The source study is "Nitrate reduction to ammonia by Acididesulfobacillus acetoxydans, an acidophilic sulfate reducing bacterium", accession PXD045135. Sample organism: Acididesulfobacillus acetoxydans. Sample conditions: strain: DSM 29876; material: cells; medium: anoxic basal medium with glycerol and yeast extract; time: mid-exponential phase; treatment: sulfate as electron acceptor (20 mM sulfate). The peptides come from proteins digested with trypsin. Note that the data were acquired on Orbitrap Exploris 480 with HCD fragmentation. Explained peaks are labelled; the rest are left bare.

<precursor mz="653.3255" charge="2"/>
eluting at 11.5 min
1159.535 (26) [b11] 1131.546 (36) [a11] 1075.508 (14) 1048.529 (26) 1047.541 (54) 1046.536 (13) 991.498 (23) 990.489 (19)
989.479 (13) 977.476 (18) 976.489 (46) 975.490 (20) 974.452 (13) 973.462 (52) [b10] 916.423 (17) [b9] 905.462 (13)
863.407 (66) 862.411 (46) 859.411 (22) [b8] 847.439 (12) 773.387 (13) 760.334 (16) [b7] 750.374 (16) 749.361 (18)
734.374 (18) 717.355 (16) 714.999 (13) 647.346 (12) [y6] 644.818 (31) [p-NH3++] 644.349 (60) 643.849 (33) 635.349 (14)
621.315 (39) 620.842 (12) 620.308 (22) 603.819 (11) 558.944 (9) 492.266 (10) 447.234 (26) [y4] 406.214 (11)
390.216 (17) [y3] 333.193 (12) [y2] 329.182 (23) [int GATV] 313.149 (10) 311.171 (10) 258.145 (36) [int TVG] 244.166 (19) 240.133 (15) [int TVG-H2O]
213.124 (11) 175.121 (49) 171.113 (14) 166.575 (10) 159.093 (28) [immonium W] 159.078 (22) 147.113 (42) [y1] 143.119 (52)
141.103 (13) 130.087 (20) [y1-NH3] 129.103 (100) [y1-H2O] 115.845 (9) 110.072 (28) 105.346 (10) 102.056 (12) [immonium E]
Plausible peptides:
#1 MNREGATVGGWK 0.99
Monoisotopic mass: 1304.6296 Da
Bond coverage: 6 of 11
Protein match: Hydantoinase/oxoprolinase N-terminal region (DEACI_1269, A0A8S0XB04)
Protein positions: 277-288
Precursor neutral mass: 1304.636 Da
Residues the ladder does not order: M1-A6